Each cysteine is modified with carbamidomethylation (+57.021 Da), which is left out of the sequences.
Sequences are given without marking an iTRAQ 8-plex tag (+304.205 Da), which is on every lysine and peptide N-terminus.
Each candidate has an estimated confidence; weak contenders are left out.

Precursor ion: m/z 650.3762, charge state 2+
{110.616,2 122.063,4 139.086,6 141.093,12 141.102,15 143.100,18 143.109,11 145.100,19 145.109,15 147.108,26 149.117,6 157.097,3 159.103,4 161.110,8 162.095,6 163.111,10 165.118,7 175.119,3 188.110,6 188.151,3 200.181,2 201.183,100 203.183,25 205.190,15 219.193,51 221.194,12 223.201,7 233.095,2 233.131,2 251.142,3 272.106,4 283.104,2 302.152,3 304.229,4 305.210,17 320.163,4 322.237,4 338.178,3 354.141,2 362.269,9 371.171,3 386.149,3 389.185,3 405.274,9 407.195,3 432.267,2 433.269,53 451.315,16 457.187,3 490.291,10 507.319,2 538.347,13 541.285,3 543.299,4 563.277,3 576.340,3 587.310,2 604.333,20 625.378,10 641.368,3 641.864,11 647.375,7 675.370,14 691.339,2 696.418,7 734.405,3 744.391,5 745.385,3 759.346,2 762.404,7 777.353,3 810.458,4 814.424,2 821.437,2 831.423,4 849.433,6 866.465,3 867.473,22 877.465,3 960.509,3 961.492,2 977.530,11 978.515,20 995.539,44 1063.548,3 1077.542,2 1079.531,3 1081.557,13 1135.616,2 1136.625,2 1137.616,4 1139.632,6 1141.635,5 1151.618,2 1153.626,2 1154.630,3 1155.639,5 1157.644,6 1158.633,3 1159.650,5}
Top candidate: QGNASSK
Estimated confidence: 0.99
Modifications: only the fixed ones | Matched intensity: 28% | Backbone bonds with an ion: 6 of 6 | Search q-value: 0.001 | Protein: Large ribosomal subunit protein uL4 (rplD, B0JI02)
Explained peaks:
* 451.315 = y_1
* 538.347 = y_2
* 625.378 = y_3
* 696.418 = y_4
* 810.458 = y_5
* 867.473 = y_6
* 433.269 = b_1
* 490.291 = b_2
* 604.333 = b_3
* 675.370 = b_4
* 762.404 = b_5
* 849.433 = b_6
* 587.310 = b_3-17
* 744.391 = b_5-18
* 831.423 = b_6-18
* 405.274 = a_1
* 576.340 = a_3
* 647.375 = a_4
* 734.405 = a_5
* 821.437 = a_6
* 641.368 = parent-18^2
* 641.864 = parent-17^2
* 305.210 = tag ion

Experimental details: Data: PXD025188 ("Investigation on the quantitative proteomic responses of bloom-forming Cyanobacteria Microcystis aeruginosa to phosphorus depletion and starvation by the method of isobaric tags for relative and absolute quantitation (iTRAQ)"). Source species: Microcystis aeruginosa. The sample: strain: FACHB-905; material: cells; medium: BG-11 with varied phosphorus; time: 7 days; mixed conditions: phosphorus 5.4 mg/L (2 replicates), 0.054 mg/L (3 replicates), 0 mg/L (3 replicates); fraction: SCX fraction 10. Digest: trypsin. These are HCD spectra acquired on Q Exactive HF.